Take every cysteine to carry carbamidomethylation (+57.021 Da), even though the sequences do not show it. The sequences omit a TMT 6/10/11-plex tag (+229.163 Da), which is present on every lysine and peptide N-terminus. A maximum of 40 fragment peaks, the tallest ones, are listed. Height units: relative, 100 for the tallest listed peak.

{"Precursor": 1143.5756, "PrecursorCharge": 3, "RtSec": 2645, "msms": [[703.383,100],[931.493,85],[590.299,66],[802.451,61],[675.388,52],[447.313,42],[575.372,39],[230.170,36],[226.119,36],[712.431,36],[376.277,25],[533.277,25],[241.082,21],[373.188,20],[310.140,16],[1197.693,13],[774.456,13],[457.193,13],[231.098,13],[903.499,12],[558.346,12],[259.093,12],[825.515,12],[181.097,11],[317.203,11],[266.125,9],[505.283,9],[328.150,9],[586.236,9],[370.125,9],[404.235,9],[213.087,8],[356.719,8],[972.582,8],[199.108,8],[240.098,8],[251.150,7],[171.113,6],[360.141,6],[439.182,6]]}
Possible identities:
- SSEGLVEPTEEEEQLTEDPQFLHQAK: 0.99
Mods: only the fixed ones | Elemental formula: C143[13C]8H236N34[15N]2O54 | Theoretical neutral mass: 3427.7037 Da | Share of listed intensity explained: 98% | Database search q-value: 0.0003 | Order not shown by the fragments: P8-D18, P19-Q20
Peak annotations:
mz,ion
171.11,internal-GL
181.10,internal-PT-H2O
199.11,internal-PT
213.09,internal-DP
226.12,internal-PQ
230.17,intact tag
231.10,internal-TE
241.08,internal-EE-H2O
251.15,internal-LH
259.09,internal-EE
266.13,internal-HQ
310.14,internal-EPT-H2O
317.20,b1
328.15,internal-EPT
356.72,y4²⁺
360.14,internal-TEE
373.19,internal-PQF
376.28,y1
404.24,b2
447.31,y2
457.19,internal-EPTE
505.28,a3
533.28,b3
558.35,y3-NH3
575.37,y3
586.24,internal-PTEEE
590.30,b4
675.39,a5
703.38,b5
712.43,y4
774.46,a6
802.45,b6
825.52,y5
903.50,a7
931.49,b7
972.58,y6
1197.69,y8

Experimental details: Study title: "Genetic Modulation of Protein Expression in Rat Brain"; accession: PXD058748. organism=Rattus norvegicus. Conditions of this sample: material: whole brain. Proteins were digested with trypsin. Mass spectrometer: Orbitrap Fusion. Fragmentation method: HCD.